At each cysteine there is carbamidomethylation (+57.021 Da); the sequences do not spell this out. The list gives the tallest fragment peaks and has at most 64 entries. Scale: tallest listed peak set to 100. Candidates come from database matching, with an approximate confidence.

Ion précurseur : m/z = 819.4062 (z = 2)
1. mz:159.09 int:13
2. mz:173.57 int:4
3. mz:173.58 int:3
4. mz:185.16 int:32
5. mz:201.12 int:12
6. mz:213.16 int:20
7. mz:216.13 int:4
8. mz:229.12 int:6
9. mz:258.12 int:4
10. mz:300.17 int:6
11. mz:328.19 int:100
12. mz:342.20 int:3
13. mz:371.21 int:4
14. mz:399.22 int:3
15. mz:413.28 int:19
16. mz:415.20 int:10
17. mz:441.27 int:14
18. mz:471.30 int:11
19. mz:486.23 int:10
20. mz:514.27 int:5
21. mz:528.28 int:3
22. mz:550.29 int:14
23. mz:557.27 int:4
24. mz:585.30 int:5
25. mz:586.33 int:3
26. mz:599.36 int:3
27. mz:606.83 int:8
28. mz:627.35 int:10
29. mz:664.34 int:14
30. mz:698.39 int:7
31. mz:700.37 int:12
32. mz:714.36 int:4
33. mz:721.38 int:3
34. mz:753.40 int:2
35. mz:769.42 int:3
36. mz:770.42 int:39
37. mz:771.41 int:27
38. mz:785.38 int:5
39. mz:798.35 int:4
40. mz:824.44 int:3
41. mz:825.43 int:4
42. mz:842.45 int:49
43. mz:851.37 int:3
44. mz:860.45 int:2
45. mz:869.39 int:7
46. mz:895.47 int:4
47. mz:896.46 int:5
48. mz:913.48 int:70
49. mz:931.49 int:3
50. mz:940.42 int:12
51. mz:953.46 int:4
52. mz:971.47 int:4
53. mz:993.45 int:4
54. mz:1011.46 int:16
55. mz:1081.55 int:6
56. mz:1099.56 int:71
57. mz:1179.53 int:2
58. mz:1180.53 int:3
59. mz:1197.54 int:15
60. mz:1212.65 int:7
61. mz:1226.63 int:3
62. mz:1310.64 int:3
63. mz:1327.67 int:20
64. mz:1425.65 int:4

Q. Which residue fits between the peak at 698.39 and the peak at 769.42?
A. Gap 71.03: alanine (A), residue mass 71.04.

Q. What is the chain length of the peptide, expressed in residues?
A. The peptide is 14 residues long.

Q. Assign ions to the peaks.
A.
mz,ion
798.35,y(6)
869.39,y(7) +A
940.42,y(8) +A
1011.46,y(9) +A
1197.54,y(10) +W
1425.65,y(12) +DI
213.16,b(2) +VI
328.19,b(3) +D
441.27,b(4) +I
627.35,b(5) +W
698.39,b(6) +A
769.42,b(7) +A
216.13,y(2)-H3PO4
471.30,y(4)-H3PO4
586.33,y(5)-H3PO4
700.37,y(6)-H3PO4
771.41,y(7)-H3PO4
851.37,y(7)-H2O
842.45,y(8)-H3PO4
913.48,y(9)-H3PO4
993.45,y(9)-H2O
1099.56,y(10)-H3PO4
1179.53,y(10)-H2O
550.29,y(10)-H3PO4++
1212.65,y(11)-H3PO4
606.83,y(11)-H3PO4++
1327.67,y(12)-H3PO4
664.34,y(12)-H3PO4++
185.16,a(2)
413.28,a(4)
599.36,a(5)
770.42,parent-H3PO4++
201.12,int ID-CO
229.12,int ID
258.12,int WA
300.17,int IW
342.20,int IDI
371.21,int IWA
415.20,int DIW
486.23,int DIWA
528.28,int IDIW
159.09,immonium W
1180.53,y(10)-H2O iso1

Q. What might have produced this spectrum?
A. VIDIWAAANDRVS[Phospho]K
ID confidence: 0.99